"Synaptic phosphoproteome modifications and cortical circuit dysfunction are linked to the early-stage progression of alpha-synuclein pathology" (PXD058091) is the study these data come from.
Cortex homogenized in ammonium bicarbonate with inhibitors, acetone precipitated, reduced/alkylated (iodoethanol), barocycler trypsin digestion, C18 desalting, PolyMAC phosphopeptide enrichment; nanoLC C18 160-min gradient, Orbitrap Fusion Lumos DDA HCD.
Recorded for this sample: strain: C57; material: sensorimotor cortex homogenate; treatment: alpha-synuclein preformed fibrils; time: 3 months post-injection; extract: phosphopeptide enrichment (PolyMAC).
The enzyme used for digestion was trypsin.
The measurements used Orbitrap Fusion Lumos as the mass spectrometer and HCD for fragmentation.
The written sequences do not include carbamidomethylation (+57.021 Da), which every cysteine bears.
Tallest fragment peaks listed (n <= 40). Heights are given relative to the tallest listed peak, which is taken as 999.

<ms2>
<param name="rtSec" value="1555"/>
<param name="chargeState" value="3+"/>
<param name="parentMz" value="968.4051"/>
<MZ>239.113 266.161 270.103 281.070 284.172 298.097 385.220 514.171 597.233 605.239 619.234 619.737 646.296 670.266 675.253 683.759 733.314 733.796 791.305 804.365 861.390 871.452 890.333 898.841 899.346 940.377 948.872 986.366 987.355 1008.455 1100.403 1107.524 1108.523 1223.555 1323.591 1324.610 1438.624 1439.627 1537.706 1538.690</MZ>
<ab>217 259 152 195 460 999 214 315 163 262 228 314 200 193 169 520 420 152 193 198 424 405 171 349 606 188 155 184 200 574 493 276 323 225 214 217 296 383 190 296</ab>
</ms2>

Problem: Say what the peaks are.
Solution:
internal-TH 239.113
y2-H2O 266.161
a2 270.103
y2 284.172
b2 298.097
y3 385.220
b4 514.171
b10 2+ 619.234
b10 2+ iso1 619.737
y5 646.296
b11 2+ 683.759
y7 804.365
y8 861.390
b15-NH3 2+ 890.333
b15 2+ 898.841
b15 2+ iso1 899.346
b8 986.366
y9 1008.455
b9 1100.403
y10 1107.524
y10 iso1 1108.523
y12 1323.591
y13 1438.624
y13 iso1 1439.627
y14 1537.706

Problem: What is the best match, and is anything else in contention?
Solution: HCTDQQSENHEVDTDVFGASCTTHK
How sure: very high, 99%

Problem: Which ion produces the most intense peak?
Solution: You are looking at b2 at m/z 298.097, which corresponds to the first 2 residues (HC), charge 1+.

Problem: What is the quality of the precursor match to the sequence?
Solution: Error in ppm: +1.8 (calculated m/z 968.4034).

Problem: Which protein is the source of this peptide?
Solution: RAB7A-interacting MON1-CCZ1 complex subunit 1 (Rimoc1, Q8BR90), residues 224 to 248.

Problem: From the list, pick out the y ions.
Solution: y2, y3, y5, y7, y8, y9, y10, y12, y13 and y14.